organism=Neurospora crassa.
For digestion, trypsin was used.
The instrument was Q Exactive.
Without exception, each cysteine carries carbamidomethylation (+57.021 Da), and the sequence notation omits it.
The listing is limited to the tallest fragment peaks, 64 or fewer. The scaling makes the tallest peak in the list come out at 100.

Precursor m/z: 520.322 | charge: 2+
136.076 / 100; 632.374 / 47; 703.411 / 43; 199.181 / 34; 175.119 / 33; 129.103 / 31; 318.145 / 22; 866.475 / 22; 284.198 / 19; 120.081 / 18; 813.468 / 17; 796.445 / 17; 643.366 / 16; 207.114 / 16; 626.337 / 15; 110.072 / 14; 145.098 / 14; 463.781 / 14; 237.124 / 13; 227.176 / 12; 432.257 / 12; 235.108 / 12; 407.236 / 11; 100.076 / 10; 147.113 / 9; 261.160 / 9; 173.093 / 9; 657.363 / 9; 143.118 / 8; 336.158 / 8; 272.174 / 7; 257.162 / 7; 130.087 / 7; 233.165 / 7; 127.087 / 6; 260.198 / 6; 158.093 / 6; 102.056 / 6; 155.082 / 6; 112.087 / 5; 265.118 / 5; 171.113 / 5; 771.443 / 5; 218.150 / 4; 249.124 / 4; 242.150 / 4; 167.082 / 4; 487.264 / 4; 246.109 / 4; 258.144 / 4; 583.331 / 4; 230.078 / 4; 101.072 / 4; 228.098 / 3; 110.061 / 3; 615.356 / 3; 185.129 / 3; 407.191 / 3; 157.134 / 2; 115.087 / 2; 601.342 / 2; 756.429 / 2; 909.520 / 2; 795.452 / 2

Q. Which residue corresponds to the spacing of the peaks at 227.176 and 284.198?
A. Subtraction gives 57.022, which matches the residue mass of glycine (G) (57.021).

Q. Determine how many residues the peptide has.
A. It contains 10 residues.

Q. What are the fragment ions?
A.
* 175.119 = y1
* 272.174 = y2
* 643.366 = y6
* 813.468 = y8
* 407.236 = y8^2
* 463.781 = y9^2
* 227.176 = b2
* 284.198 = b3
* 158.093 = y1-NH3
* 626.337 = y6-NH3
* 795.452 = y8-H2O
* 796.445 = y8-NH3
* 909.520 = y9-NH3
* 199.181 = a2
* 242.150 = int(IGA)
* 112.087 = immonium R-NH3

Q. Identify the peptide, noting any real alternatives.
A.
#1 LLGIGASRPR	near certain

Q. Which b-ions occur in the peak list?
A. b2 and b3.

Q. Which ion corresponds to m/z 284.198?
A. That peak, m/z 284.198, is b3: the first 3 residues (LLG), charge 1+.